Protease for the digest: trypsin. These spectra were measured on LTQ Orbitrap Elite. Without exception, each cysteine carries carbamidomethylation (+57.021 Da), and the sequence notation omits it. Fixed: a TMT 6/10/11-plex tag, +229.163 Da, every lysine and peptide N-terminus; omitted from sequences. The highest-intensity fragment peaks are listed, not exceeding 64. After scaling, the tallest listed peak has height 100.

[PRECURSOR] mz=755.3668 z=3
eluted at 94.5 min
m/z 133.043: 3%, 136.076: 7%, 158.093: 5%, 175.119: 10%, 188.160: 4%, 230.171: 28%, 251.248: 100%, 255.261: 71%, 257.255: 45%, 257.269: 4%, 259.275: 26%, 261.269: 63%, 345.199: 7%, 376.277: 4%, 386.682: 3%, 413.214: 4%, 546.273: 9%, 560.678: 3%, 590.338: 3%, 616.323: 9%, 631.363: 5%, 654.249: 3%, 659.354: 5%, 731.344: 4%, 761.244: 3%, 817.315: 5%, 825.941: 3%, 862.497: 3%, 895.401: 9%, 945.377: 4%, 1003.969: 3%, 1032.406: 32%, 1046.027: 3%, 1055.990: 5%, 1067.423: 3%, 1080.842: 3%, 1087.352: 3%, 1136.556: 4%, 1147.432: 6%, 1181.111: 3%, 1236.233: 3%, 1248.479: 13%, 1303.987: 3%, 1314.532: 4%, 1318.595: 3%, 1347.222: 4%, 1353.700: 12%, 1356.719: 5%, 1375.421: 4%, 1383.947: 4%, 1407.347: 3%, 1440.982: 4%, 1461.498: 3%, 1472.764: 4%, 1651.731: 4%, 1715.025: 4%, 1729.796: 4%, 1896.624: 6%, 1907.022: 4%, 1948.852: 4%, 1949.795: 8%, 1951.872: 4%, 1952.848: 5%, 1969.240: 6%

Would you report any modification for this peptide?
Nope.

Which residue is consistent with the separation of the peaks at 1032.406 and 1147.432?
The peaks are 115.026 apart, matching aspartate (D) with residue mass 115.027.

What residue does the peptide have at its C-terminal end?
It is arginine (R).

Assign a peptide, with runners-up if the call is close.
DNSLKTDSQYCMGMR
Reliability: 99%

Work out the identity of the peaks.
* 175.119 = y1+
* 654.249 = y5+
* 817.315 = y6+
* 945.377 = y7+
* 1032.406 = y8+
* 1147.432 = y9+
* 1248.479 = y10+
* 345.199 = b1+
* 546.273 = b3+
* 659.354 = b4+
* 158.093 = y1-NH3+
* 631.363 = a4+
* 133.043 = C(cam) immonium
* 136.076 = Y immonium
* 230.171 = intact tag

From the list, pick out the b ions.
b1, b3 and b4.